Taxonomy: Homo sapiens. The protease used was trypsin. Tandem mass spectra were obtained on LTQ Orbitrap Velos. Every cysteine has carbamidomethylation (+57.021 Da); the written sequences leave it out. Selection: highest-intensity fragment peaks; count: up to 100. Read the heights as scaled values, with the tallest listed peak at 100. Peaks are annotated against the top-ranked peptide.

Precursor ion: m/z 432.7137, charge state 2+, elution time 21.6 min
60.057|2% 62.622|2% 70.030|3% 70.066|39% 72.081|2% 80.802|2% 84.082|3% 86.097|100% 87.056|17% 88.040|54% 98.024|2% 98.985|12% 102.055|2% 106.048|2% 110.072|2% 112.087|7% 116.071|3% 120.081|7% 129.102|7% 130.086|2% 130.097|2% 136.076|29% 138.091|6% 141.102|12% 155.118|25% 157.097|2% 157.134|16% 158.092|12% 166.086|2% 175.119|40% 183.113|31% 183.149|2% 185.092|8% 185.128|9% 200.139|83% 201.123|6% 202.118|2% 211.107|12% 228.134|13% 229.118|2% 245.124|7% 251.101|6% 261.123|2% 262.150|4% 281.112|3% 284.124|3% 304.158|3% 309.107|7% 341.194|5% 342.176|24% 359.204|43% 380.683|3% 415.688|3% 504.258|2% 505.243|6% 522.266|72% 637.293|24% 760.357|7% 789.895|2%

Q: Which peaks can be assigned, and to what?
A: y1+ +R (175.119), y2+ +S (262.150), y3+ +P (359.204), y4+ +Y (522.266), y5+ +D (637.293), b2+ +NL (228.134), y1-NH3+ (158.092), y2-NH3+ (245.124), y3-H2O+ (341.194), y3-NH3+ (342.176), y4-H2O+ (504.258), y4-NH3+ (505.243), b2-NH3+ (211.107), a1+ (87.056), a2+ (200.139), internal PS-CO (157.097), internal PS (185.092), internal LD-CO (201.123), internal LD (229.118), internal YP (261.123), imm. P (70.066), imm. L/I (86.097), imm. D (88.040), imm. R-NH3 (112.087), imm. Y (136.076)

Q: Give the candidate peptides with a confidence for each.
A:
- NLDYPSR, probability 99%